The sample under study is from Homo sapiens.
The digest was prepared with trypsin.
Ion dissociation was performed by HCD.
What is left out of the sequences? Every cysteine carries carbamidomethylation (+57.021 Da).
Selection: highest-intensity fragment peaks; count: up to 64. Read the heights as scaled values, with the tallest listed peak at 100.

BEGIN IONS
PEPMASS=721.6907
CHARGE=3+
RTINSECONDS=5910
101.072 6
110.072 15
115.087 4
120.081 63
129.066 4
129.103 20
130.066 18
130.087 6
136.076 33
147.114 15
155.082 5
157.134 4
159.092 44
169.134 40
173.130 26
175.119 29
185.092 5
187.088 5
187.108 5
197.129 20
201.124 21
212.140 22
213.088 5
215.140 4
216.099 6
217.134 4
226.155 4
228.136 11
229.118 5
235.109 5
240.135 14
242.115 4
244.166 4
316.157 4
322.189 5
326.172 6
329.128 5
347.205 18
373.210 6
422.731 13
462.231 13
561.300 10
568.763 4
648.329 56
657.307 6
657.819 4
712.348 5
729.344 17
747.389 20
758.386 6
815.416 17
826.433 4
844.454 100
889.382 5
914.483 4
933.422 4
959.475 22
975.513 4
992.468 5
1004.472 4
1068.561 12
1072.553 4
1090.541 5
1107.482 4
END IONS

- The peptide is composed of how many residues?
  It contains 20 residues.

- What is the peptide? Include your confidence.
  FGPCATLWASLDPVSVDTAR
ID confidence: 99%

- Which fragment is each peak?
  {"Imm-F": 120.081, "internal-GP": 155.082, "Imm-W": 159.092, "internal-PV-28": 169.134, "internal-SL-28": 173.130, "y1": 175.119, "internal-DP-28": 185.092, "b2-18": 187.088, "internal-VS": 187.108, "internal-PV": 197.129, "internal-SL": 201.124, "internal-DP": 213.088, "internal-TL": 215.140, "internal-LD": 229.118, "y6-17^2+": 316.157, "internal-LDP": 326.172, "internal-PCA": 329.128, "y3": 347.205, "y8^2+": 422.731, "y4": 462.231, "y5": 561.300, "y6": 648.329, "b7-18": 729.344, "y7": 747.389, "y8-18": 826.433, "y8": 844.454, "b8": 933.422, "y9": 959.475, "b9": 1004.472, "y10": 1072.553}

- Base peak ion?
  At m/z 844.454: y8, corresponding to the last 8 residues (PVSVDTAR), charge 1+.